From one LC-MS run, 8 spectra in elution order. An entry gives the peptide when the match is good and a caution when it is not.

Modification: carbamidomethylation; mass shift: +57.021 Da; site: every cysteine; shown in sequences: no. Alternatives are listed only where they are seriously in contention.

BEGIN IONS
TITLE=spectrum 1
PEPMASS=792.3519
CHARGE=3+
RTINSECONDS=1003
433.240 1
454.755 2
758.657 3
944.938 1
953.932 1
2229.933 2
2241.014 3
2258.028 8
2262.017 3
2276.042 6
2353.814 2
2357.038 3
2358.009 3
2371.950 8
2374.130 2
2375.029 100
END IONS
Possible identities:
#1 DSHEQLNNTSSSS(ph)PQHLSAQK | 30%
#2 DSHEQLNNTSSS(ph)SPQHLSAQK | 5%
#3 DSHEQLNNTSS(ph)SSPQHLSAQK | 5%
#4 DSHEQLNNTS(ph)SSSPQHLSAQK | 5%
Positional isomers that this scan does not fully resolve.
Peak annotations, taking the likeliest candidate: {"y4": 433.24, "y8^2+": 454.76, "y17-18^2+": 944.94, "y17^2+": 953.93, "parent": 2375.03}

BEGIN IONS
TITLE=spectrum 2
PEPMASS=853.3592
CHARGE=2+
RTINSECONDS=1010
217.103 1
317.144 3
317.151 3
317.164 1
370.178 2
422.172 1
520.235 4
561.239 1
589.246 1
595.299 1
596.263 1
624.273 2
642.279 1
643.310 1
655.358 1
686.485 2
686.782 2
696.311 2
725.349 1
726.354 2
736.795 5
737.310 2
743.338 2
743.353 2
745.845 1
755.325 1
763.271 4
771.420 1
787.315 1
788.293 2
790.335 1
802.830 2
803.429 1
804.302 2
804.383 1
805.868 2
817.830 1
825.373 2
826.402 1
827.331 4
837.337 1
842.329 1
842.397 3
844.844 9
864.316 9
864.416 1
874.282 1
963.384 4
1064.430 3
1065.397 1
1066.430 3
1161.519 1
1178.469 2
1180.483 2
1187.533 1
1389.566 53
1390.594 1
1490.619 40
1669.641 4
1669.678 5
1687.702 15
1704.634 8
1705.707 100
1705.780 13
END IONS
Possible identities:
#1 SQTPNNTVTY(ph)ESER | 99%
Elemental formula: C66H105N20O31P | Bonds covered: 8 of 13 | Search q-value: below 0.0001 | Source protein: E3 ubiquitin-protein ligase RLIM (RLIM, Q9NVW2) | Protein positions: 347-360 | Organism: Homo sapiens
Peak annotations: {"b3": 317.14, "y4": 520.24, "b6-18": 624.27, "b6": 642.28, "y11-17^2+": 686.78, "y12-18^2+": 736.80, "y12-17^2+": 737.31, "b7": 743.34, "y5": 763.27, "parent-98^2+": 804.38, "b8-17": 825.37, "b8": 842.40, "parent-17^2+": 844.84, "y6": 864.32, "y7": 963.38, "y8": 1064.43, "y9": 1178.47, "y11": 1389.57, "y12": 1490.62, "parent": 1705.71}

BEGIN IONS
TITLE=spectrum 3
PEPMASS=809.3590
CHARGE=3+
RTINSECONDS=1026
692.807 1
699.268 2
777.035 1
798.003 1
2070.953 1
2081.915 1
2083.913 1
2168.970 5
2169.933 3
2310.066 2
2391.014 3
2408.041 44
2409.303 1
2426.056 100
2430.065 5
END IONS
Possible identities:
#1 QESCSPHHPQVLAQQGSGSS(ph)PK | 40%
#2 QESCSPHHPQVLAQQGSGS(ph)SPK | 10%
#3 QESCSPHHPQVLAQQGS(ph)GSSPK | 10%
Positional isomers that this scan does not fully resolve.
Peak annotations, taking the likeliest candidate: {"y7": 699.27, "y20-98": 2070.95, "y19": 2081.92, "y20": 2168.97, "parent": 2426.06}

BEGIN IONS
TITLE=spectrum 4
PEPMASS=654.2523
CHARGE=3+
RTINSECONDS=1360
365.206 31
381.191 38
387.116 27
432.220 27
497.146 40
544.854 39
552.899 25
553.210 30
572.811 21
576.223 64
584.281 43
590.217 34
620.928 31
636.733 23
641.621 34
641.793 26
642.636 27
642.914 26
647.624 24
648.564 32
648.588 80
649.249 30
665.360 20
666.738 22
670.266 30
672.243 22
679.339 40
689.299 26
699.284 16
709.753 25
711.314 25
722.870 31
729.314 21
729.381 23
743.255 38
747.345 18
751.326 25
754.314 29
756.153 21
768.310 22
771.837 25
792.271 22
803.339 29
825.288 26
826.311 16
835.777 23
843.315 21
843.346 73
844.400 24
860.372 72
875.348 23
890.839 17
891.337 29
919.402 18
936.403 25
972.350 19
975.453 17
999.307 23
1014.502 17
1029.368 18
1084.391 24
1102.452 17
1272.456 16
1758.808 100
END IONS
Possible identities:
#1 YLEHGEY(ph)EGNLY(ph)GTR | 99%
Elemental formula: C80H115N21O33P2 | Bonds covered: 8 of 14 | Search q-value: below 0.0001 | Source protein: MAGUK p55 subfamily member 2 (MPP2, Q14168) | Protein positions: 440-454 | Organism: Homo sapiens
Peak annotations: {"y4": 576.22, "b10^2+": 636.73, "parent-17^3+": 648.59, "y10-18^2+": 672.24, "y5": 689.30, "y11^2+": 709.75, "b6-18": 711.31, "b6": 729.31, "y6": 803.34, "b13^2+": 843.32, "y7-17": 843.35, "y7": 860.37, "y14-17^2+": 890.84, "y14-17^2+ isotope": 891.34, "b7": 972.35, "b10": 1272.46}

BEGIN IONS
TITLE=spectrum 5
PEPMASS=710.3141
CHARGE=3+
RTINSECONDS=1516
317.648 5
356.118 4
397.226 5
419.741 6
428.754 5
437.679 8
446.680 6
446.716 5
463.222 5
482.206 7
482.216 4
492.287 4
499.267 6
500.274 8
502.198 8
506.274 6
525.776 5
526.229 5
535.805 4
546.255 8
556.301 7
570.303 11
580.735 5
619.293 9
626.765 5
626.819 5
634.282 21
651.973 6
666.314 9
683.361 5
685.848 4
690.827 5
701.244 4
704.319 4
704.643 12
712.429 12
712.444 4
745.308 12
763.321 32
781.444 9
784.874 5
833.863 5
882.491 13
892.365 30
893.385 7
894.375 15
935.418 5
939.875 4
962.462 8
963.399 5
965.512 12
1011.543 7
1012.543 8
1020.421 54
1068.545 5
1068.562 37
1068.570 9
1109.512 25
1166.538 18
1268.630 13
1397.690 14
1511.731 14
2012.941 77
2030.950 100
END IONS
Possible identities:
#1 KLEEVLS(ph)TEGAEENGNSDK | 95%
Elemental formula: C83H138N23O40P | Bonds covered: 8 of 18 | Source protein: Protein phosphatase 1G (PPM1G, O15355) | Protein positions: 521-539 | Organism: Homo sapiens
Peak annotations: {"y6^2+": 317.65, "y8-18^2+": 437.68, "y8^2+": 446.68, "y4": 463.22, "y9^2+": 482.21, "b8-17^2+": 482.22, "b4": 500.27, "y10-17^2+": 502.20, "b9-98^2+": 506.27, "b9-18^2+": 546.26, "b11-98^2+": 570.30, "b11^2+": 619.29, "y6": 634.28, "parent-18^3+": 704.32, "parent-17^3+": 704.64, "b6": 712.43, "y7-18": 745.31, "y7": 763.32, "b7-98": 781.44, "b15-98^2+": 784.87, "b15^2+": 833.86, "b8-98": 882.49, "y8": 892.37, "b8-18": 962.46, "y9": 963.40, "b9-98": 1011.54, "b9-98 isotope": 1012.54, "y10": 1020.42, "b10-98": 1068.56, "b9": 1109.51, "b10": 1166.54, "b12-98": 1268.63, "b13-98": 1397.69, "b14-98": 1511.73}

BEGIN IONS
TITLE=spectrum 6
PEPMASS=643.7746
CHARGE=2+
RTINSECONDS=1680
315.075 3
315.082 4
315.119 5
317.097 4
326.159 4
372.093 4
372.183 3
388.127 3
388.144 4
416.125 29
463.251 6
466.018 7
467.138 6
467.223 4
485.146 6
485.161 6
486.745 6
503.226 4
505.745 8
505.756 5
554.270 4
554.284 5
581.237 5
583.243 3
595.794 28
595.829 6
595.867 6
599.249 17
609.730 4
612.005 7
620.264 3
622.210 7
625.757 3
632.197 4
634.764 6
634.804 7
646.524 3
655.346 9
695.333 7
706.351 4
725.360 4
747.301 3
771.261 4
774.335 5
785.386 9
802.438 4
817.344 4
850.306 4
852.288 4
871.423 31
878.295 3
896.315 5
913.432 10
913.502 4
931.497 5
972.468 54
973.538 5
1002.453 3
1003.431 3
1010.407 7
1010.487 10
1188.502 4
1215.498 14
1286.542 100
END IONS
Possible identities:
#1 AY(ph)TSETYLMK | 99%
Elemental formula: C54H84N11O21PS | Bonds covered: 5 of 9 | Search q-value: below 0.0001
Peak annotations: {"b2": 315.08, "a3": 388.13, "b3": 416.13, "b4-18": 485.15, "y8^2+": 486.75, "y9-18^2+": 599.25, "b5": 632.20, "parent-18^2+": 634.76, "y5": 655.35, "y7": 871.42, "b7-18": 878.30, "b7": 896.32, "y8": 972.47, "y9": 1215.50, "parent": 1286.54}

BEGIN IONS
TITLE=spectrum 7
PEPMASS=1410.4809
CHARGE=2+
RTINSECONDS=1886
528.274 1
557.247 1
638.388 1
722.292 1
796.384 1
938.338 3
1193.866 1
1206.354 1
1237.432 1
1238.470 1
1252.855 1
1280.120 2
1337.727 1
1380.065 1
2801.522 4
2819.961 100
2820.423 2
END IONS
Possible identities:
#1 GAYGGGYGGYDDYGGY(ph)NDGY(ph)GFGSDR | 10%
#2 GAYGGGYGGYDDY(ph)GGYNDGY(ph)GFGSDR | 10%
#3 GAYGGGYGGY(ph)DDYGGYNDGY(ph)GFGSDR | 10%
#4 GAYGGGYGGYDDYGGY(ph)NDGYGFGS(ph)DR | 5%
Positional isomers that this scan does not fully resolve.
Peak annotations, taking the likeliest candidate: {"b9-18": 722.29, "y8": 938.34, "parent": 2819.96}

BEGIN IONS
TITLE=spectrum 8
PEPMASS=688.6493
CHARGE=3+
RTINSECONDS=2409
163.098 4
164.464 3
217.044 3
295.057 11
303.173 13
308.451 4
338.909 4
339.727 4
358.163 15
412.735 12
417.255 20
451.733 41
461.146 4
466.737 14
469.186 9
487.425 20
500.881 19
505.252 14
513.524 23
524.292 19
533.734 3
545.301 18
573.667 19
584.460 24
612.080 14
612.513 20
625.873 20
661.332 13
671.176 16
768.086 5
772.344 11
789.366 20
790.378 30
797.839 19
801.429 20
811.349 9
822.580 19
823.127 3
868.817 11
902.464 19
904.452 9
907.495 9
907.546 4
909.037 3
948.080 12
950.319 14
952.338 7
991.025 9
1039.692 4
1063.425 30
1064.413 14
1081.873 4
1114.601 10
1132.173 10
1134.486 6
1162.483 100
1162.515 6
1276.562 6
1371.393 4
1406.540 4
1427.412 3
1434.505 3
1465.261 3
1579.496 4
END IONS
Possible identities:
#1 Y(ph)IHPDDELVLEDELQR | 90%
Elemental formula: C87H135N22O34P | Bonds covered: 6 of 15 | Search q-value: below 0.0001 | Source protein: DNA polymerase delta subunit 2 (POLD2, P49005) | Protein positions: 126-141 | Organism: Homo sapiens
Peak annotations: {"y2": 303.17, "y7^2+": 451.73, "y4": 545.30, "y6-17": 772.34, "y6": 789.37, "y7": 902.46, "b7": 950.32, "b8": 1063.43, "y9": 1114.60, "a9": 1134.49, "b9": 1162.48}

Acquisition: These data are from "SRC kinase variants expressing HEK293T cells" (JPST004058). The sample comes from Homo sapiens. Conditions of this sample: strain: HEK293T; material: cell lysate; extract: TiO2 phosphopeptide enrichment. The protease used was trypsin.